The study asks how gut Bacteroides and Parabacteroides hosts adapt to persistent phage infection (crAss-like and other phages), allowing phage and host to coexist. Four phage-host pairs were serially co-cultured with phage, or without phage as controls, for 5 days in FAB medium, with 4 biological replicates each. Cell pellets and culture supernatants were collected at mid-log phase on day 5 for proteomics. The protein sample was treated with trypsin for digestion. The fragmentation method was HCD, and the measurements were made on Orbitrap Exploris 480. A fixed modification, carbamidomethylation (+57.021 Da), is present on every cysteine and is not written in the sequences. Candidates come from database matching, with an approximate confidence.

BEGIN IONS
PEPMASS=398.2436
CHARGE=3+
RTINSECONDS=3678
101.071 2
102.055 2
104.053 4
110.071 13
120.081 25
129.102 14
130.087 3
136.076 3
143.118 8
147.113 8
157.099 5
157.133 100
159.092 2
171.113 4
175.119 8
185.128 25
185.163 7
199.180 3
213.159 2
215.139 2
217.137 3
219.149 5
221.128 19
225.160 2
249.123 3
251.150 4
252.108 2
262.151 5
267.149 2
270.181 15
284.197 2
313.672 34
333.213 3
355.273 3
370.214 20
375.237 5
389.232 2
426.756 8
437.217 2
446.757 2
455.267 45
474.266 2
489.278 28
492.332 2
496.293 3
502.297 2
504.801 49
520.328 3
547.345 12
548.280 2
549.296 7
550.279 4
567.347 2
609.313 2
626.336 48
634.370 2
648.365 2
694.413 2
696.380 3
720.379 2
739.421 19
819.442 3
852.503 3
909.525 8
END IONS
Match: AIVGLLHNISR
Confidence: high
Molecular formula: C53H93N17O14; Error: +0.2 ppm; Share of listed intensity explained: 77%; Bond coverage: 9 of 10
Labelled peaks: imm(H) (110.071), int VG-28 (129.102), int GL-28 (143.118), int VG (157.099), a2 (157.133), int GL (171.113), y1 (175.119), b2 (185.128), int IV-28 (185.163), int IV (213.159), int LH (251.150), int HN (252.108), y2 (262.151), int IVG (270.181), b3 (284.197), y5^2 (313.672), y6^2 (370.214), y3 (375.237), y7^2 (426.756), y8-17^2 (446.757), y8^2 (455.267), y4 (489.278), y9-17^2 (496.293), y9^2 (504.801), y5-17 (609.313), y5 (626.336), y6 (739.421), y7 (852.503), y8 (909.525)